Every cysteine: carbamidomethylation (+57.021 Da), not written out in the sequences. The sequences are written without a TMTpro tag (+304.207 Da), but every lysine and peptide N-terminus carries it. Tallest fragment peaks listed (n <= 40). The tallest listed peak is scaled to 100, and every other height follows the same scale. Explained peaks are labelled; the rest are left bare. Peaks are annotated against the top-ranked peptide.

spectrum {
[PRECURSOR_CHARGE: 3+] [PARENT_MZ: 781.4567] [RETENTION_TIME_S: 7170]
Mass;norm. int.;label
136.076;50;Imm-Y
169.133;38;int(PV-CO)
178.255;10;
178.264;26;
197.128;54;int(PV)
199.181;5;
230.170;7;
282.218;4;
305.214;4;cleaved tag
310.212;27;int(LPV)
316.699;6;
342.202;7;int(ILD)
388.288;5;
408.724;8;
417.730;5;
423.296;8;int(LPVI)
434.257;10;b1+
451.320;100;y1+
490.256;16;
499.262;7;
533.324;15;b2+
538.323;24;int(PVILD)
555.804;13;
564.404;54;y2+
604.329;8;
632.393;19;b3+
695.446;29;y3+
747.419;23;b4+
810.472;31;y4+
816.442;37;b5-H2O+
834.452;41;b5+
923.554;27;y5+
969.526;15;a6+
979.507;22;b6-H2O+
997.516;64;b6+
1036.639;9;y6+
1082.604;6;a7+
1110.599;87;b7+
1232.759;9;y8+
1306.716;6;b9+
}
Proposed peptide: EVVDSYLPVILDMIK
Assignment confidence: near certain
PTMs: only the fixed ones
Chemical formula: C96[13C]14H182N18[15N]4O30S
Share of listed intensity explained: 87%
Bond coverage: 13 of 14
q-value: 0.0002
Protein: Prosaposin (Psap, Q61207)
Organism: Mus musculus

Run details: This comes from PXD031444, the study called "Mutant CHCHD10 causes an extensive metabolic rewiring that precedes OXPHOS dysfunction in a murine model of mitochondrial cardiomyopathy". The biological source of the sample is Mus musculus. Sample conditions: material: heart. Digestion was done with trypsin. Setup: Orbitrap Fusion Lumos, HCD.